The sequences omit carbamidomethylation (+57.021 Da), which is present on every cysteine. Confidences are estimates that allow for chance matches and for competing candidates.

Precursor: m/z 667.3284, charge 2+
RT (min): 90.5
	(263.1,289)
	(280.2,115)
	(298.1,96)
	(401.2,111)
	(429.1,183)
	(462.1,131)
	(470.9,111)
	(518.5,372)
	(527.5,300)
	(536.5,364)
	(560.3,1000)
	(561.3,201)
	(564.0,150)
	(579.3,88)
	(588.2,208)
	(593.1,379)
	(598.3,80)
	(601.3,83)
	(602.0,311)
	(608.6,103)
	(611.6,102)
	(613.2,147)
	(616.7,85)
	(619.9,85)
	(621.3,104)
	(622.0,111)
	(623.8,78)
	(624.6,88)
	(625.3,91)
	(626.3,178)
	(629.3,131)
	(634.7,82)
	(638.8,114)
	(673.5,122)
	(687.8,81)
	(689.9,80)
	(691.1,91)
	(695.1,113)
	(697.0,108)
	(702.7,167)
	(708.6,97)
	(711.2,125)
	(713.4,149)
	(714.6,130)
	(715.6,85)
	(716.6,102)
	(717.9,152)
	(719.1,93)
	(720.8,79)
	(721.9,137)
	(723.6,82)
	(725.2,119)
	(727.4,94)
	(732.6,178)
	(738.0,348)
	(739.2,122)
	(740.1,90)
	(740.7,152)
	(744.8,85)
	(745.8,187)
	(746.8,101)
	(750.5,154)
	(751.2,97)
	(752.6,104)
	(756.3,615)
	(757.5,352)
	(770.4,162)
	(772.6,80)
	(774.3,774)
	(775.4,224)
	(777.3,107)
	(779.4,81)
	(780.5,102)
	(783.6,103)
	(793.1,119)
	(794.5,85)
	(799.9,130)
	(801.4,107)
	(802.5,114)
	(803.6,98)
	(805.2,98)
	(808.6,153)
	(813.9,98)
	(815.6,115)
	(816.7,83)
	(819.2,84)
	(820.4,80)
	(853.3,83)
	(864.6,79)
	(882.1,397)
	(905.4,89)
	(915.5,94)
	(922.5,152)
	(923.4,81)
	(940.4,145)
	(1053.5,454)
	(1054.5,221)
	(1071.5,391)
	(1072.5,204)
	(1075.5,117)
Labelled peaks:
y5	560.3
b6	774.3
b6-H2O	756.3
b9-H2O	1053.5
b9	1071.5
b9 2+	536.5
b10 2+	602.0
y2	263.1
b6 iso1	775.4
b9-H2O iso1	1054.5
b9 iso1	1072.5
y5 iso1	561.3
b8-H2O	940.4
y6	673.5
y9	1075.5
b3-H2O or y7 2+	401.2
y7	801.4
y8	915.5
b7-H2O	853.3
Possible sequences: {"EECNKLPSIMI": "99%"}
Modifications: only the fixed ones; Chemical formula: C56H96N14O19S2; Precursor error: +0.4 ppm; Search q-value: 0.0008; Protein: Putative phospho-2-dehydro-3-deoxyheptonate aldolase (SPAC24H6.10c, Q09755); Residues: 269-279

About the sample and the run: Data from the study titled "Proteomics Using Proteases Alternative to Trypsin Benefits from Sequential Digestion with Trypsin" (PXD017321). The sample was taken from Schizosaccharomyces pombe OY26. Conditions of this sample: strain: oy26; material: whole cell lysate; extract: in-gel digest with AspN. Proteolysis was carried out with Asp-N. MS2 spectra: CID, acquired on LTQ Orbitrap Elite. Fragment masses are of low resolution, good to about 0.5 m/z.